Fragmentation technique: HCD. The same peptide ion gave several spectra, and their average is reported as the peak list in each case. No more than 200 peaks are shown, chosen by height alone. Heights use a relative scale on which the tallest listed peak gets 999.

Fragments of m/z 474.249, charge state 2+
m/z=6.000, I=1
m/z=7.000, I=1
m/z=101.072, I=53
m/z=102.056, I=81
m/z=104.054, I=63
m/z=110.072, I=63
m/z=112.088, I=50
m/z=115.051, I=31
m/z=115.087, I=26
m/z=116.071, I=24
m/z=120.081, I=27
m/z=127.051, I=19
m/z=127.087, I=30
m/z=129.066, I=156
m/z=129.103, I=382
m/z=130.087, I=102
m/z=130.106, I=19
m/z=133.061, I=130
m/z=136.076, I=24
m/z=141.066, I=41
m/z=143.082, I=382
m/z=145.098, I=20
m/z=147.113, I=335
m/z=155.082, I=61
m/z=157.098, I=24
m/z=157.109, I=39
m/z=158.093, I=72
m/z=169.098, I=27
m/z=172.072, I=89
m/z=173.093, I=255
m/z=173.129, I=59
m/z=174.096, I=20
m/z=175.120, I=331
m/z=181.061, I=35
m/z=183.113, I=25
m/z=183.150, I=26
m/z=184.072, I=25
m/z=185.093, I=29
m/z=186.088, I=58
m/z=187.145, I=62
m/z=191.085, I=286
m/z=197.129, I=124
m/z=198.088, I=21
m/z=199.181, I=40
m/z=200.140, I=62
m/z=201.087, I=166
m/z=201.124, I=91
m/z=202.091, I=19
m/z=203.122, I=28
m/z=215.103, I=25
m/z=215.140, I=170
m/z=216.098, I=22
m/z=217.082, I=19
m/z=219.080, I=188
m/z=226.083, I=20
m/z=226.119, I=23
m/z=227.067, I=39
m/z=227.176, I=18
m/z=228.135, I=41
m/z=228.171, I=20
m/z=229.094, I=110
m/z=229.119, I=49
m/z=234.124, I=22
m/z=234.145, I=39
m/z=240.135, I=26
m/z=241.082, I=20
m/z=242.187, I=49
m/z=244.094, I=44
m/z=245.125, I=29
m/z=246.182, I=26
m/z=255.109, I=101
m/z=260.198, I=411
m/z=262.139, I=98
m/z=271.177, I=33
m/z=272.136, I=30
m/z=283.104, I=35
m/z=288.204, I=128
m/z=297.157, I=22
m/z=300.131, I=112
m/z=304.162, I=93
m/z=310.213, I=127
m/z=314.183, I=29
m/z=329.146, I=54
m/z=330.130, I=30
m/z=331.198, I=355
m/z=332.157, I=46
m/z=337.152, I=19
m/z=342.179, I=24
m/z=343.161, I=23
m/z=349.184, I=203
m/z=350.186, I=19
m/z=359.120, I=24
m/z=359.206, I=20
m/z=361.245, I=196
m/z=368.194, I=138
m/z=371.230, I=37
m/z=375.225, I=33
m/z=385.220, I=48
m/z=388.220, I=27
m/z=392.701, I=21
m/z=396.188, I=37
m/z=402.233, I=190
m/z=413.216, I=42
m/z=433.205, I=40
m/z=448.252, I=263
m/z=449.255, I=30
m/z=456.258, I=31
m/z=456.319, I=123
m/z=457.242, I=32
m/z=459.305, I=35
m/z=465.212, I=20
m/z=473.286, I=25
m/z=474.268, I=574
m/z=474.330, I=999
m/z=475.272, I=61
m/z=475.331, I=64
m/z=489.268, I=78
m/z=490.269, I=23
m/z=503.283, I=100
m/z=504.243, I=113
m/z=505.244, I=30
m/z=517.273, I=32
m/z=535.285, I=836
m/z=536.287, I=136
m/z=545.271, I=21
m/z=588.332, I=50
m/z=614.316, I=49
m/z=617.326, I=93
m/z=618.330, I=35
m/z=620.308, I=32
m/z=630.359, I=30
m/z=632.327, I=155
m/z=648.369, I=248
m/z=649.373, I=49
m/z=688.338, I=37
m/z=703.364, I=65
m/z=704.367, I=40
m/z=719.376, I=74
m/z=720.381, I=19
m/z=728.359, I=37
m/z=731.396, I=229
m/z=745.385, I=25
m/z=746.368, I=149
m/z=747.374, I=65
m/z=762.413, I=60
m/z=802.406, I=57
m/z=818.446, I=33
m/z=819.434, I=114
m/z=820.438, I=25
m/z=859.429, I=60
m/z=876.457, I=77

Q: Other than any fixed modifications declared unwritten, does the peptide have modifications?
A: No, none.

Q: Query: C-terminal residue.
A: R = arginine.

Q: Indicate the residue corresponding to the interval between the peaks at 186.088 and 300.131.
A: Observed 114.043, residue mass 114.043, matched to asparagine (N).

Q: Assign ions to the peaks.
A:
175.120: y1 +R
349.184: y3 +SS
448.252: y4 +V
535.285: y5 +S
648.369: y6 +L
762.413: y7 +N
819.434: y8 +G
876.457: y9 +G
129.066: b2 +AG
186.088: b3 +G
300.131: b4 +N
413.216: b5 +L
157.109: y1-H2O
245.125: y2-NH3
332.157: y3-NH3
517.273: y5-H2O
630.359: y6-H2O
745.385: y7-NH3
802.406: y8-NH3
859.429: y9-NH3
283.104: b4-NH3
396.188: b5-NH3
101.072: a2
158.093: a3
272.136: a4
385.220: a5
229.094: int. GGN
342.179: int. GGNL
112.088: immonium R-NH3
350.186: y3 isotope
449.255: y4 isotope
536.287: y5 isotope
649.373: y6 isotope
820.438: y8 isotope

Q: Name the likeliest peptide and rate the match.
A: AGGNLSVSSR, probability 99%